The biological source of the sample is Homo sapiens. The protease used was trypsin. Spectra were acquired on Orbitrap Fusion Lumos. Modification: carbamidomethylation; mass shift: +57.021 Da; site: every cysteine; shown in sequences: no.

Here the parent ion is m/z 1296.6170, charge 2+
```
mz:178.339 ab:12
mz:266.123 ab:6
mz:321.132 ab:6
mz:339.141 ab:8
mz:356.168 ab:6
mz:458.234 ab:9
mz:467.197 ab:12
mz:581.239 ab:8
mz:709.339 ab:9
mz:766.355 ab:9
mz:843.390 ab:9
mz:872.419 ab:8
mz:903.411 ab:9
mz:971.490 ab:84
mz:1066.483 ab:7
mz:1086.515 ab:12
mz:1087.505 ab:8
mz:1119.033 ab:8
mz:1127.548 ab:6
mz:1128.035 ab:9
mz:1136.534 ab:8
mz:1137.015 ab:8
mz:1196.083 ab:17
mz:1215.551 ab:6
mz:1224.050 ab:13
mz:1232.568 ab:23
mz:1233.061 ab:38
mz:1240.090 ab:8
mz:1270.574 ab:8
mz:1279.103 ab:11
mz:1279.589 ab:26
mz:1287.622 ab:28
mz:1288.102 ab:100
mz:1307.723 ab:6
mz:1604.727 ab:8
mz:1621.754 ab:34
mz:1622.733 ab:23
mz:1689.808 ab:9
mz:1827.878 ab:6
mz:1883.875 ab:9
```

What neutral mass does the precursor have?
The value is 2591.219 Da, the product of (m/z − 1.00728) and 2.

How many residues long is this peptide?
22 residues in total.

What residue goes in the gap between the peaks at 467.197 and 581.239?
The step is 114.042; asparagine (N) has residue mass 114.043 and matches it.

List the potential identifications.
  NSHQNKGHYQNVVDVREEHSSK (confidence 99%)

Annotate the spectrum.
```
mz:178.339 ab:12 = ?
mz:266.123 ab:6 = int(HQ)
mz:321.132 ab:6 = b3-H2O
mz:339.141 ab:8 = b3
mz:356.168 ab:6 = ?
mz:458.234 ab:9 = y4
mz:467.197 ab:12 = b4
mz:581.239 ab:8 = b5
mz:709.339 ab:9 = b6
mz:766.355 ab:9 = b7
mz:843.390 ab:9 = ?
mz:872.419 ab:8 = y7
mz:903.411 ab:9 = b8
mz:971.490 ab:84 = y8
mz:1066.483 ab:7 = b9
mz:1086.515 ab:12 = y9
mz:1087.505 ab:8 = ?
mz:1119.033 ab:8 = y19-NH3 2+
mz:1127.548 ab:6 = y19 2+
mz:1128.035 ab:9 = b19-NH3 2+
mz:1136.534 ab:8 = b19 2+
mz:1137.015 ab:8 = ?
mz:1196.083 ab:17 = y20 2+
mz:1215.551 ab:6 = ?
mz:1224.050 ab:13 = ?
mz:1232.568 ab:23 = ?
mz:1233.061 ab:38 = ?
mz:1240.090 ab:8 = ?
mz:1270.574 ab:8 = ?
mz:1279.103 ab:11 = ?
mz:1279.589 ab:26 = ?
mz:1287.622 ab:28 = prec-H2O 2+
mz:1288.102 ab:100 = prec-NH3 2+
mz:1307.723 ab:6 = ?
mz:1604.727 ab:8 = b14-NH3
mz:1621.754 ab:34 = b14
mz:1622.733 ab:23 = ?
mz:1689.808 ab:9 = y14
mz:1827.878 ab:6 = ?
mz:1883.875 ab:9 = y16
```

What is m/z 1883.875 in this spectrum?
The signal at m/z 1883.875 corresponds to y16, namely the last 16 residues (GHYQNVVDVREEHSSK), charge 1+.